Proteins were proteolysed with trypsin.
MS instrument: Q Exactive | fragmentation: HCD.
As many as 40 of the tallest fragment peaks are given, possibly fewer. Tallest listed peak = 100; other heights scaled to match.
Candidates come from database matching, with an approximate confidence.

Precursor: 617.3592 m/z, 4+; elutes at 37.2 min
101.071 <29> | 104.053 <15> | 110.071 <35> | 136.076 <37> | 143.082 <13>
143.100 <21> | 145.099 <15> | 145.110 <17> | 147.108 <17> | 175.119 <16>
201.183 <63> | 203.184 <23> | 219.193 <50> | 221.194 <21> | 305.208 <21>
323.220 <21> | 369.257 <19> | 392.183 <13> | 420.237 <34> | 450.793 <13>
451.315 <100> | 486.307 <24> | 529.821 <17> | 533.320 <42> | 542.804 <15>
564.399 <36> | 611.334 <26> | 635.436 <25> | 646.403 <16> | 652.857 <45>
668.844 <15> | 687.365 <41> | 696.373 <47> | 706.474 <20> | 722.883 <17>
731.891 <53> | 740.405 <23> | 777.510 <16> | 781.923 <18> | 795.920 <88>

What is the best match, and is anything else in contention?
[iTRAQ8plex]-K[iTRAQ8plex]YASMDSAQVAAALK[iTRAQ8plex]
Confidence: 99%

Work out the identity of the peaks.
y1 at 451.32, b9(2+) at 795.92, b8(2+) at 731.89, b7(2+) at 696.37, b6(2+) at 652.86, b7-18(2+) at 687.37, Imm-Y at 136.08, y2 at 564.40, Imm-Q at 101.07, y3 at 635.44, b3(2+) at 486.31, y4 at 706.47, b1(2+) at 369.26, b4(2+) at 529.82, b8-18(2+) at 722.88, y5 at 777.51, Imm-M at 104.05, b2(2+) at 450.79, internal AA at 143.08

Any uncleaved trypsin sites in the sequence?
The number of missed sites is 1: after K1.

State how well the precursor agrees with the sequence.
Calculated m/z: 617.3593; error: -0.1 ppm.